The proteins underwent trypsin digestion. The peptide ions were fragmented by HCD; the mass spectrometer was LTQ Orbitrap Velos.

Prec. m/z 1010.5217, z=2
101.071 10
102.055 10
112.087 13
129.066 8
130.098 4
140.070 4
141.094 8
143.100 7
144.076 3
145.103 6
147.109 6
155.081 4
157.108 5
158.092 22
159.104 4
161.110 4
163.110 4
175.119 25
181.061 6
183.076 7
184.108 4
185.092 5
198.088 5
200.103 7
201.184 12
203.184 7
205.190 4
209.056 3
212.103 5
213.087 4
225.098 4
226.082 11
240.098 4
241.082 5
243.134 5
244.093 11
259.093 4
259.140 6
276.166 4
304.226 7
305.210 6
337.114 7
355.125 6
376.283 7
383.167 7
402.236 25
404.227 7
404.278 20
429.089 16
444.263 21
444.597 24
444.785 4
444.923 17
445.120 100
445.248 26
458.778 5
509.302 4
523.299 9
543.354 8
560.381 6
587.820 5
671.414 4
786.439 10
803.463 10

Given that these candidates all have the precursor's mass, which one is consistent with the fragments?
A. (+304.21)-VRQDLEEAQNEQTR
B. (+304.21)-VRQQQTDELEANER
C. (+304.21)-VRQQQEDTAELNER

It's A: (+304.21)-VRQDLEEAQNEQTR. The matched b and y ions number 7 for A, 3 for B and 3 for C.

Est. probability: 99%
Fragment annotation: {"101.071": "Q immonium", "102.055": "E immonium", "112.087": "R-NH3 immonium", "157.108": "y1-H2O", "158.092": "y1-NH3", "175.119": "y1", "259.140": "y2-NH3", "276.166": "y2", "305.210": "tag ion", "376.283": "a1", "404.227": "y3", "404.278": "b1", "543.354": "b2-NH3", "560.381": "b2", "587.820": "b7^2", "671.414": "b3-NH3", "786.439": "b4-NH3", "803.463": "b4"}